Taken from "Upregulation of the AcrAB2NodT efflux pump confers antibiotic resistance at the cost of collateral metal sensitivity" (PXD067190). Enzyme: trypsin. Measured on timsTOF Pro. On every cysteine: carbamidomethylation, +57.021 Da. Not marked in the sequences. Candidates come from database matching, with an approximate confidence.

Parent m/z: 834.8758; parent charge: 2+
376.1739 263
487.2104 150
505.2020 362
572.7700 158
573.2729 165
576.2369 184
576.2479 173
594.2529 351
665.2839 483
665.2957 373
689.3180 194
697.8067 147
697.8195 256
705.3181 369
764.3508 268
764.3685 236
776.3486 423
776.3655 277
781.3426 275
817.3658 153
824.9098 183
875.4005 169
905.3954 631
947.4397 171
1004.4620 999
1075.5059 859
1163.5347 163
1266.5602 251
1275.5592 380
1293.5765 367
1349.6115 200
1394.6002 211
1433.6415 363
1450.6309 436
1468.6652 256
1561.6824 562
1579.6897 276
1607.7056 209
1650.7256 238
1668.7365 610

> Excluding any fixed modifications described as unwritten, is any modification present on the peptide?
No reportable modification.

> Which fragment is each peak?
594.2529 [y6+], 665.2957 [y7+], 764.3685 [y8+], 487.2104 [b4+], 705.3181 [b6+], 776.3655 [b7+], 905.3954 [b8+], 1004.4620 [b9+], 1075.5059 [b10+], 1293.5765 [b12+], 1394.6002 [b13+], 697.8195 [b13++], 1579.6897 [b15+], 576.2479 [y6-H2O+], 875.4005 [y9-H2O+], 572.7700 [b11-H2O++], 1275.5592 [b12-H2O+], 1433.6415 [b14-H2O+], 1561.6824 [b15-H2O+], 781.3426 [b15-H2O++], 573.2729 [b11-H2O++ iso1]

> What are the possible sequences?
KQDDFAAEVASMTGQA [0.99]

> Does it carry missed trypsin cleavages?
After K1; 1 in total.

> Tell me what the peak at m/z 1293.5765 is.
Peak m/z 1293.5765 -> b12+: the first 12 residues (KQDDFAAEVASM), charge 1+.

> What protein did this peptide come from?
Elongation factor Ts (tsf, Q9A704), residues 297 to 312.

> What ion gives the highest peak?
The peak at m/z 1004.4620 comes from b9+, that is, the first 9 residues (KQDDFAAEV), charge 1+.